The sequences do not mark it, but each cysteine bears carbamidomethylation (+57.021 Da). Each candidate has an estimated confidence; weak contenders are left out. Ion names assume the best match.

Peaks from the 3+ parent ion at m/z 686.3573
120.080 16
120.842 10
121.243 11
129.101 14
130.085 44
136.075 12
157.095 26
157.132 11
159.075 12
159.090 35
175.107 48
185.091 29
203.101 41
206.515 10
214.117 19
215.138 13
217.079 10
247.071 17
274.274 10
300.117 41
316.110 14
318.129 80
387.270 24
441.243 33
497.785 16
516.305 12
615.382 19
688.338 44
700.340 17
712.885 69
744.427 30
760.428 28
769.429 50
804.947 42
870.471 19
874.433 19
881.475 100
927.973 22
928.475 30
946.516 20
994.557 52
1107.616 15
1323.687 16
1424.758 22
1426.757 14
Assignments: {"175.107": "a2", "185.091": "b2-H2O", "203.101": "b2", "215.138": "int IT", "217.079": "int TD", "247.071": "int DM", "300.117": "b3-H2O", "318.129": "b3", "387.270": "y3", "441.243": "y7 2+", "497.785": "y8 2+", "615.382": "y5", "712.885": "y12 2+", "744.427": "y6", "760.428": "y13-H2O 2+", "769.429": "y13 2+", "804.947": "y14 2+", "870.471": "y15 2+", "881.475": "y7", "927.973": "y16 2+", "928.475": "y16 2+ isotope", "994.557": "y8", "1424.758": "y12"}
Candidate sequences: {"TTDMAITDTLIHEIDVLR": "99%"}
Mods: none; Theoretical neutral mass: 2056.0511 Da; Precursor mass error: -0.5 ppm; Intensity explained: 68%; Backbone bonds with an ion: 10 of 17; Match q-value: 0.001; Precursor neutral mass: 2056.050 Da; Peptide ends: one end was not made by the enzyme; Stretches of unproven order: T7-L10, I14-D15, V16-R18

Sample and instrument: The proteins were cleaved with trypsin. Fragment spectra were generated by HCD and measured on Orbitrap Exploris 480.